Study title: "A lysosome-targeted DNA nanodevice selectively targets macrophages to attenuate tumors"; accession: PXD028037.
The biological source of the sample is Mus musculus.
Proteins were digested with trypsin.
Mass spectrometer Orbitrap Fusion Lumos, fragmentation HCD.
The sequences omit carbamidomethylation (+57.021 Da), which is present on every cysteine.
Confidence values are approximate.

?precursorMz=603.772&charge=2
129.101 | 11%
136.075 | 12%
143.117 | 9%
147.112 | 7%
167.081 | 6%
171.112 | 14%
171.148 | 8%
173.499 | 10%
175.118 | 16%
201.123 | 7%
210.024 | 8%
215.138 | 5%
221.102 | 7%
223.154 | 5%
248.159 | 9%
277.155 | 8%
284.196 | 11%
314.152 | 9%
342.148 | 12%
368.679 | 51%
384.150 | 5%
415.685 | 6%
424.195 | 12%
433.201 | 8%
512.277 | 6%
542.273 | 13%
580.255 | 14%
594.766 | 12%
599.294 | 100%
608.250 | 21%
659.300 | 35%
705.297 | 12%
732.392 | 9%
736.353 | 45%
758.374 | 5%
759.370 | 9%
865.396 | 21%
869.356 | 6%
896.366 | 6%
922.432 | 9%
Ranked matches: {"(pyro)-QMVEHGGFYR": "very strong, 99%"}
Mods: cyclisation to pyroglutamate on the N-terminus | Calculated mass: 1205.5288 Da | Matched intensity: 61% | Bond coverage: 6 of 9 | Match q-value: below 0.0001 | Protein's organism: Mus musculus | Observed mass: 1205.529 Da
Explained peaks:
y1 175.118
y4 542.273
y5 599.294
y6 736.353
y6^2+ 368.679
y7 865.396
y7^2+ 433.201
b3 342.148
b5 608.250
b8 869.356
y7-18^2+ 424.195
a3 314.152
a5 580.255
prec-18^2+ 594.766
imm. Y 136.075